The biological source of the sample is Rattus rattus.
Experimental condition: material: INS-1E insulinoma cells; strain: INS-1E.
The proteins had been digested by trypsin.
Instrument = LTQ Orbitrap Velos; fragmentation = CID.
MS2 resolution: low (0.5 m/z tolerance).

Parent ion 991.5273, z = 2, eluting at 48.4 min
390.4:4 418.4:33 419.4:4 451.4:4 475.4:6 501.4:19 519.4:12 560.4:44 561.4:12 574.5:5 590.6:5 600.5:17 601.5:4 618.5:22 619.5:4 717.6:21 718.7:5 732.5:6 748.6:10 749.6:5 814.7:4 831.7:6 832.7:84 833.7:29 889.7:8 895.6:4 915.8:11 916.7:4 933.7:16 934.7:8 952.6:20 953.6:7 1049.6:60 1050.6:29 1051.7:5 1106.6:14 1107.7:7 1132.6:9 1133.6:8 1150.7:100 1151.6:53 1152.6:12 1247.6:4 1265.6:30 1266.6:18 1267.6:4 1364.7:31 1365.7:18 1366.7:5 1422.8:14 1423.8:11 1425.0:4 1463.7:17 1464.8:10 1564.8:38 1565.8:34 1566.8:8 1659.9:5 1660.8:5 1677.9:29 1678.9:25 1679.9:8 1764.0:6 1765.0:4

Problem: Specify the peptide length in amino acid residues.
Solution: The peptide is 16 residues long.

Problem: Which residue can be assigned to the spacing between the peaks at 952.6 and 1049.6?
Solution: The distance between the peaks is 97.0, which fits the residue mass of proline (P), 97.1.

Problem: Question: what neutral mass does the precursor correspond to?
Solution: Evaluating 2 × (m/z − 1.00728) gives 1981.040 Da.

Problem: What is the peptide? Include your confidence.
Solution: [iTRAQ8plex]-LTVVDTPGYGDAINSR, 0.99

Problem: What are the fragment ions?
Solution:
1150.7: y11
832.7: b5
1049.6: y10
1151.6: y11 iso1
560.4: y5
1564.8: y15
1565.8: y15 iso1
418.4: b1
1364.7: y13
1265.6: y12
1050.6: y10 iso1
833.7: b5 iso1
618.5: b3
717.6: b4
952.6: y9
501.4: b2-H2O
1266.6: y12 iso1
1365.7: y13 iso1
600.5: b3-H2O
1463.7: y14
933.7: b6
1422.8: b11
519.4: b2
561.4: y5 iso1
915.8: b6-H2O
1423.8: b11 iso1
1464.8: y14 iso1
1132.6: y11-H2O
934.7: b6 iso1
953.6: y9 iso1
718.7: b4 iso1
590.6: a3
895.6: y8
619.5: b3 iso1
814.7: b5-H2O
390.4: a1
419.4: b1 iso1
1247.6: y12-H2O

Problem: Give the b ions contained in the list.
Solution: b1, b2, b3, b4, b5, b6 and b11.

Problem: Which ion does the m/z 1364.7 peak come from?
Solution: The m/z 1364.7 peak is y13, meaning the last 13 residues (VDTPGYGDAINSR), charge 1+.

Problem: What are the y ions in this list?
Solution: y5, y8, y9, y10, y11, y12, y13, y14 and y15.

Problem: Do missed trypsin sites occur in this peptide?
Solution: Zero.